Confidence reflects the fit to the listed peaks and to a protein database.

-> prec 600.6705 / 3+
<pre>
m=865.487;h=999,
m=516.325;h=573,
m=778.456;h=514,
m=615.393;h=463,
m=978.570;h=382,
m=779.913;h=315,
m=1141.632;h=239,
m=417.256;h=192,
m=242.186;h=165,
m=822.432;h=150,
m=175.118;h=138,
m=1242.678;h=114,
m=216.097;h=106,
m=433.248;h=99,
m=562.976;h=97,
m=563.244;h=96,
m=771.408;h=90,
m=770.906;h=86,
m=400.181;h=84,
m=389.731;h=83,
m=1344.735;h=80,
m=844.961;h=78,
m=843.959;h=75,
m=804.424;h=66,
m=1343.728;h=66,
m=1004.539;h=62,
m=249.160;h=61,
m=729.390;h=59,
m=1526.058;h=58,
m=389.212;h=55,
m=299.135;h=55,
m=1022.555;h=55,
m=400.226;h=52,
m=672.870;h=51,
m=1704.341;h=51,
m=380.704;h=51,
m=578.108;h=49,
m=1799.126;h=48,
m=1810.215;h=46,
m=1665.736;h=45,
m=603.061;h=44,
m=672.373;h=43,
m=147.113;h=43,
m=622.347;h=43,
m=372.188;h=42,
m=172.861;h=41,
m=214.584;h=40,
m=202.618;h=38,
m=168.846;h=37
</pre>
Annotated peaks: 175.12 = y1 | 417.26 = y3 | 516.33 = y4 | 615.39 = y5 | 778.46 = y6 | 389.73 = y6 2+ | 865.49 = y7 | 433.25 = y7 2+ | 978.57 = y8 | 1141.63 = y9 | 1242.68 = y10 | 1343.73 = y11 | 672.37 = y11 2+ | 729.39 = y12 2+ | 779.91 = y13 2+ | 843.96 = y14 2+ | 562.98 = y14 3+ | 242.19 = b2 | 822.43 = b7 | 1022.56 = b9 | 400.23 = y3-NH3 | 770.91 = y13-H2O 2+ | 804.42 = b7-H2O | 1004.54 = b9-H2O | 216.10 = internal-TN | 672.87 = y11 2+ isotope | 771.41 = y13-H2O 2+ isotope | 1344.74 = y11 isotope
Candidate: IKTNTTYLSYVVNKR
Est. probability: 0.99
Next best: none found
Modified residues: none
Monoisotopic mass: 1798.9941 Da
Precursor mass error: -2.5 ppm
Explained intensity: 83%
From protein: Response regulator receiver protein (Fjoh_1291, A5FKE6)
Protein positions: 505-519
Taxon: Flavobacterium johnsoniae
Stretches of unproven order: N13-K14

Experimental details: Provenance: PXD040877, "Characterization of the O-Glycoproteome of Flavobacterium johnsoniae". The sample material stems from Flavobacterium johnsoniae UW101. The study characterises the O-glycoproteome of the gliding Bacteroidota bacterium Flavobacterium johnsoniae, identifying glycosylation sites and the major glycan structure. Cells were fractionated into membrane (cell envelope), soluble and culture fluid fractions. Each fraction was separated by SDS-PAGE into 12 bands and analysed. Protein digestion was performed with trypsin. Instrument for these spectra: Orbitrap Fusion Lumos.